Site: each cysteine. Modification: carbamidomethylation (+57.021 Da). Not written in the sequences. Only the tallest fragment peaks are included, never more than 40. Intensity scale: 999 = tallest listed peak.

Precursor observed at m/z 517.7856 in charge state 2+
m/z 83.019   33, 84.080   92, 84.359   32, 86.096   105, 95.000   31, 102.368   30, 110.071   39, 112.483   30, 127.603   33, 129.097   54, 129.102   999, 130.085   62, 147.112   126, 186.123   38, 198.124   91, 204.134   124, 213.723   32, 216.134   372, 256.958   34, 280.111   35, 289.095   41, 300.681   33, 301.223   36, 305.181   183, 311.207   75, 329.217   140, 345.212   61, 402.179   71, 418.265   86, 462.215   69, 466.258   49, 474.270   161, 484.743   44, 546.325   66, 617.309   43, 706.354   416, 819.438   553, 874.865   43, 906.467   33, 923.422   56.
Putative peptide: SKICQITGK
Reliability: almost certain
Not ruled out: nothing close
Formula: C43H79N13O14S | Calculated mass: 1033.5590 Da | Mass error: -2.3 ppm | Matched intensity: 83% | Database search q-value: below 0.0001 | Protein match: Large ribosomal subunit protein bL28 (rpmB, A0A2G8I208) | Protein's organism: Prevotella intermedia | Observed mass: 1033.557 Da
Matched peaks:
m/z 83.019   33 = none, 84.080   92 = imm K-NH3, 84.359   32 = none, 86.096   105 = imm L/I, 95.000   31 = none, 102.368   30 = none, 110.071   39 = none, 112.483   30 = none, 127.603   33 = none, 129.097   54 = none, 129.102   999 = y1-H2O, 130.085   62 = y1-NH3, 147.112   126 = y1, 186.123   38 = y2-H2O, 198.124   91 = b2-H2O, 204.134   124 = y2, 213.723   32 = none, 216.134   372 = b2, 256.958   34 = none, 280.111   35 = none, 289.095   41 = int. CQ, 300.681   33 = none, 301.223   36 = a3, 305.181   183 = y3, 311.207   75 = b3-H2O, 329.217   140 = b3, 345.212   61 = none, 402.179   71 = int. ICQ, 418.265   86 = y4, 462.215   69 = none, 466.258   49 = none, 474.270   161 = y8(2+), 484.743   44 = none, 546.325   66 = y5, 617.309   43 = b5, 706.354   416 = y6, 819.438   553 = y7, 874.865   43 = none, 906.467   33 = none, 923.422   56 = none.

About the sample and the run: Source organism: Prevotella intermedia ATCC 25611 = DSM 20706. Sample conditions: strain: ATCC 25611. Proteolysis was carried out with trypsin. These spectra were measured on Orbitrap Fusion Lumos.